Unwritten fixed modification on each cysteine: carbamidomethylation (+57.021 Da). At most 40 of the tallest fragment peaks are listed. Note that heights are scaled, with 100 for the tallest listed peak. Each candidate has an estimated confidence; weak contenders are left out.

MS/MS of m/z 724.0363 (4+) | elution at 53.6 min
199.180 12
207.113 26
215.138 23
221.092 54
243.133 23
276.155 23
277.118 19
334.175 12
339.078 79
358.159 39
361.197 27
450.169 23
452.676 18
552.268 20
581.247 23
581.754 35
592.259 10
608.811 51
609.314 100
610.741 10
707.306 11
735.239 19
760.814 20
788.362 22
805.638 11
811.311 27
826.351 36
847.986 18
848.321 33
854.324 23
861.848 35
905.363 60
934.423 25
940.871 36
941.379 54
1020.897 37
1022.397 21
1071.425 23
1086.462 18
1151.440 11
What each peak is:
ion	m/z
y2 +CC	339.078
y5 +CHV	735.239
y6 +L	848.321
y9++ +DKE	610.741
y12++ +GKD	760.814
y14++ +SD	861.848
y15++ +S	905.363
y16++ +A	940.871
y17++ +C	1020.897
y18++ +T	1071.425
y19++ +C	1151.440
b2 +YG	221.092
b3 +L	334.175
b5 +EE	592.259
y16++ isotope	941.379
Rank 1: YGLEECTCASSDGKDDKELCHVCC (prob. 0.99)
Molecular formula: C113H177N33O46S5 | Theoretical neutral mass: 2892.1129 Da | Precursor error: +1.1 ppm | Intensity explained: 42% | Bond coverage: 13 of 23 | Protein match: Disintegrin and metalloproteinase domain-containing protein 10 (ADAM10, O14672) | Residues: 575-598 | Species: Homo sapiens | Precursor neutral mass: 2892.116 Da | Stretches of unproven order: Y1-G2, S11-D12, G13-D15, D16-E18, C20-V22

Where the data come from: Taxonomy: Homo sapiens. Sample details: material: peripheral blood mononuclear cell nuclear extract; treatment: none (nuclear proteome); extract: nuclear extract, FASP digest; method: label-free, SAX fractionation; fraction: SAX pH 4. Acquired with HCD fragmentation.